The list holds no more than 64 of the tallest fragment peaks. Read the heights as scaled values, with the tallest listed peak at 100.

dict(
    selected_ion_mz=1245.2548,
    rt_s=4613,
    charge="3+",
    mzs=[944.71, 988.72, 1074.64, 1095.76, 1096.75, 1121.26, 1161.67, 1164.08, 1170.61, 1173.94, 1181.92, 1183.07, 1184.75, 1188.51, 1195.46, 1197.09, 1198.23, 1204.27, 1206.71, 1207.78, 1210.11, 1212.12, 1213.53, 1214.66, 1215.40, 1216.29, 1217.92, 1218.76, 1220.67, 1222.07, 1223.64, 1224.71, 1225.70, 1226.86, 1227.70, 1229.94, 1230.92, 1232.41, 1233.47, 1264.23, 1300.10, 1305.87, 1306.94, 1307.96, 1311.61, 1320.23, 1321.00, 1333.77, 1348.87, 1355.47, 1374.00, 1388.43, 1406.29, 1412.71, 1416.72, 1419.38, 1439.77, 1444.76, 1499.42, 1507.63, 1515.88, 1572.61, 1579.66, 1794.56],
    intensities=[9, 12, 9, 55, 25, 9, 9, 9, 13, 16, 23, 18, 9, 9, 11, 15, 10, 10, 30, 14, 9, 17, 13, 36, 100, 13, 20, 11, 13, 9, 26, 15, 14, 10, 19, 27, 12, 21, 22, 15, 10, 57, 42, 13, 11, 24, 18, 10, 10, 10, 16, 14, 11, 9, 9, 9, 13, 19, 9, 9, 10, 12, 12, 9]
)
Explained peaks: none made
Best match: none found

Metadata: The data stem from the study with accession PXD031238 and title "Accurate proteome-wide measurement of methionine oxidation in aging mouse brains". The sample under study is from Mus musculus. The sample: strain: C57BL/6; material: brain cortex. The digesting enzyme was trypsin. Instrument: Orbitrap Fusion Lumos (fragmentation by CID). Fragments were measured at unit resolution, so match them within 0.5 m/z.